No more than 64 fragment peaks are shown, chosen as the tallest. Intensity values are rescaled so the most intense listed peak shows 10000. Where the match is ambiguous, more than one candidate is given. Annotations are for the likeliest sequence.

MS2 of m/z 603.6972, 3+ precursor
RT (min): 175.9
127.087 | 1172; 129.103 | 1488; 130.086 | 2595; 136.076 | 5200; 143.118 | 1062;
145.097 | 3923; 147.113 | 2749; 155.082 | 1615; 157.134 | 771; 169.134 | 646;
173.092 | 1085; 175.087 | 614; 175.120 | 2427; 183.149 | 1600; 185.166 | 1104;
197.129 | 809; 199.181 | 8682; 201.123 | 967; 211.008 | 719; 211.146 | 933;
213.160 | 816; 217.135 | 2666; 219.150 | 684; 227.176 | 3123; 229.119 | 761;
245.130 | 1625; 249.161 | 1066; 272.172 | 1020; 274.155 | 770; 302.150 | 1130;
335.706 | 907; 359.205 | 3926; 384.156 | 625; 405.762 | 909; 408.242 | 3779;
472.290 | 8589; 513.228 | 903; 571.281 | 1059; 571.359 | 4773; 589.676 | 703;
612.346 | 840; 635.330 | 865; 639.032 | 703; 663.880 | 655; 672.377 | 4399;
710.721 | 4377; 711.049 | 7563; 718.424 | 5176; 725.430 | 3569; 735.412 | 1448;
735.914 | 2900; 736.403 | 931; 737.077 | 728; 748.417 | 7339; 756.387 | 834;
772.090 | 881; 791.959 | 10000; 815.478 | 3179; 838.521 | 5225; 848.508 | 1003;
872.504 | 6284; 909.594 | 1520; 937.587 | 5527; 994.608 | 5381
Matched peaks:
y1 175.12
y2 272.17
y3 359.21
y4 472.29
y5 571.36
y6 718.42
y7 815.48
y7^2 408.24
y8 872.50
y13^2 735.41
y14^2 791.96
y15^2 848.51
b2 227.18
b6 725.43
b7 838.52
b8 937.59
b9 994.61
a2 199.18
a8 909.59
internal-GP-28 127.09
internal-GP 155.08
internal-LV-28 185.17
internal-LS 201.12
internal-LV 213.16
internal-PF-28 217.14
internal-DL 229.12
internal-PF 245.13
internal-GPF 302.15
Sequence: LLINRDLVGPFVLSPR - secure, 99%
Modifications: none
Formula: C84H141N23O21
Theoretical neutral mass: 1808.0672 Da
Explained intensity: 60%
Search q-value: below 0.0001
From protein: NAD-dependent protein deacetylase sirtuin-3 (Sirt3, Q8R104)
Residues whose order the peaks leave open: N4-D6

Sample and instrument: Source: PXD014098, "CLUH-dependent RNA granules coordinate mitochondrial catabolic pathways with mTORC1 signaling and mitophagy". Sample source (organism): Mus musculus. Sample conditions: material: primary hepatocytes; genotype: liver-specific Cluh knockout. The proteins had been digested by trypsin. The instrument was Q Exactive, and the fragmentation method was HCD.